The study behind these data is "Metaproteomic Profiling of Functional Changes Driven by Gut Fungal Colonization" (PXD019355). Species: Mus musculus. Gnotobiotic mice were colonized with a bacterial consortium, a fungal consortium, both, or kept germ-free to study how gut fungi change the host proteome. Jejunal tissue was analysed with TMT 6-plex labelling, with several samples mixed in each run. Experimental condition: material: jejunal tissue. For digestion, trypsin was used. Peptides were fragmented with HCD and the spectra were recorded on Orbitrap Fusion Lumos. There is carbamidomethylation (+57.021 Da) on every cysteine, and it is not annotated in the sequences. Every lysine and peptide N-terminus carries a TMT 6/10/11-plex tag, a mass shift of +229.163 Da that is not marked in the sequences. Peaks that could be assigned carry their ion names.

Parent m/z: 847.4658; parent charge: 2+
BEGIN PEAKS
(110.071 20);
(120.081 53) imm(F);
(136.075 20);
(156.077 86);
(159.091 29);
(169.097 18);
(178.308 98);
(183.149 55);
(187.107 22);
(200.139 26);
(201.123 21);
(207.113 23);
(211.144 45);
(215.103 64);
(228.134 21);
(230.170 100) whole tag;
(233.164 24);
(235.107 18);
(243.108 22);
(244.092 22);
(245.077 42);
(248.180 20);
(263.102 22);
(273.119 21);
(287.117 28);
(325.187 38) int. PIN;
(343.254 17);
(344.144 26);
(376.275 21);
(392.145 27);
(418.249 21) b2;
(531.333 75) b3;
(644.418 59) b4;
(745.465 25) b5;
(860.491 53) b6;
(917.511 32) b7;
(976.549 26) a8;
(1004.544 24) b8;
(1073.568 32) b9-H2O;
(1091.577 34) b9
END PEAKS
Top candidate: STLITDGSSPINLF
Match probability: 99%
Mods: only the fixed ones
Chemical formula: C73[13C]4H125N16[15N]O25
Share of listed intensity explained: 40%
Backbone bonds with an ion: 8 of 13
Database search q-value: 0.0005
Source protein: Major vault protein (Mvp, Q9EQK5)
Position in protein: 829-842
Measured neutral mass: 1692.917 Da
Residues whose order the peaks leave open: S1-T2, P10-F14